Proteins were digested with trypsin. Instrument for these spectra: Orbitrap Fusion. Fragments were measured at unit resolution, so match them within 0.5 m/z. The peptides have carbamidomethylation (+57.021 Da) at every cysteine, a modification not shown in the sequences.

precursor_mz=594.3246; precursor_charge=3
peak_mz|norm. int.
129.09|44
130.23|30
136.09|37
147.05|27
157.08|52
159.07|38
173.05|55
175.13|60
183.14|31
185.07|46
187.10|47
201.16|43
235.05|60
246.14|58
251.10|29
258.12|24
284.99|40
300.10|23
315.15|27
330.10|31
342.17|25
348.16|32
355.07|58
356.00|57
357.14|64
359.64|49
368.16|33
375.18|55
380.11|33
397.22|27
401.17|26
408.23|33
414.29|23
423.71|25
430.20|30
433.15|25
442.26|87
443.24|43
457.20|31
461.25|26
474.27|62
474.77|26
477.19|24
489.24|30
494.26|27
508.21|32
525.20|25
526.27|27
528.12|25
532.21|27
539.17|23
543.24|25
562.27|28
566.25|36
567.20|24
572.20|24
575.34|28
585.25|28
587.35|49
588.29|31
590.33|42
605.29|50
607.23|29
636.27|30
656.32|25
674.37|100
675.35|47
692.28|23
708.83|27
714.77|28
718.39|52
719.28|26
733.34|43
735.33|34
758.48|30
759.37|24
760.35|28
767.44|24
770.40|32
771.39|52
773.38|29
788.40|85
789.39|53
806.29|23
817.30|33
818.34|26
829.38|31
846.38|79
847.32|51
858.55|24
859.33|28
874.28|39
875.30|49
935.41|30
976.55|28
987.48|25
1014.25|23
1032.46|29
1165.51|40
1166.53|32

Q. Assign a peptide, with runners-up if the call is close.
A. {"IPHLEQQFNSLVEVK": "99%"}

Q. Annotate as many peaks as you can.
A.
| m/z | ion |
|---|---|
| 129.09 | y1-H2O |
| 147.05 | y1 |
| 183.14 | a2 |
| 246.14 | y2 |
| 348.16 | b3 |
| 359.64 | b6++ |
| 375.18 | y3 |
| 423.71 | b7++ |
| 461.25 | b4 |
| 474.27 | y4 |
| 532.21 | y9++ |
| 562.27 | a5 |
| 572.20 | b5-H2O |
| 587.35 | y5 |
| 590.33 | b5 |
| 656.32 | y6-H2O |
| 674.37 | y6 |
| 675.35 | y6 iso1 |
| 718.39 | b6 |
| 719.28 | b6 iso1 |
| 788.40 | y7 |
| 789.39 | y7 iso1 |
| 846.38 | b7 |
| 847.32 | b7 iso1 |
| 935.41 | y8 |